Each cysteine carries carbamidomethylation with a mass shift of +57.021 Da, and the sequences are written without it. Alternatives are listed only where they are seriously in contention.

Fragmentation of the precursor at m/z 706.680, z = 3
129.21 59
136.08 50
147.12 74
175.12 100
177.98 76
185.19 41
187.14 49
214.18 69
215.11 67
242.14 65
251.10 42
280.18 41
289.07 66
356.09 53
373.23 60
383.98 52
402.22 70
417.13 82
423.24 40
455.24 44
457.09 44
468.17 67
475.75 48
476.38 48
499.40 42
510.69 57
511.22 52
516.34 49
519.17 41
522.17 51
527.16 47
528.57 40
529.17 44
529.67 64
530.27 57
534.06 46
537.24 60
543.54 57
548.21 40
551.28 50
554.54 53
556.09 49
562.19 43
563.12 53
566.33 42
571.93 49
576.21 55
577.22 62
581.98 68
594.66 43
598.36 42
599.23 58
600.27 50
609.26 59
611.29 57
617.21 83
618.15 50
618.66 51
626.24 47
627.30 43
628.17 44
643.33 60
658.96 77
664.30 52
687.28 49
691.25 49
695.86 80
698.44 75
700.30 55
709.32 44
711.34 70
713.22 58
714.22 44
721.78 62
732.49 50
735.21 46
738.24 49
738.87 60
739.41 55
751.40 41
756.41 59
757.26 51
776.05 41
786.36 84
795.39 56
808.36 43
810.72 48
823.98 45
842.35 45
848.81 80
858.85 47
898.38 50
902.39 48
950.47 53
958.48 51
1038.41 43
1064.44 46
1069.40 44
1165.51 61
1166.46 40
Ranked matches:
* CQQLICFAFHDSHTLLK, probability 0.99
Modifications: only the fixed ones
Formula: C94H144N26O26S2
Calculated monoisotopic mass: 2117.0187 Da
Cleavages seen: 10 of 16
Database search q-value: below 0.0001
Protein match: DNA recombination-mediator protein A (Tery_2745, Q110Z5)
Protein positions: 133-149
Residues whose order the peaks leave open: C1-Q2, C6-A8, H10-D11, H13-T14
Fragment matches: b3 (417.13), y6 (698.44), y1 (147.12), b2 (289.07), y2-18 (242.14), b5 (643.33), y3 (373.23), b4 (530.27), y5 (611.29), y8 or b7 (950.47), b8^2+ (511.22), y8^2+ (475.75)

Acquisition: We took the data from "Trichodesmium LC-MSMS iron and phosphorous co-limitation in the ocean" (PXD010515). The material is from Trichodesmium erythraeum IMS101. Sample conditions: strain: IMS101. The protease here was trypsin. MS used: Orbitrap Fusion. Fragment masses are of low resolution, good to about 0.5 m/z.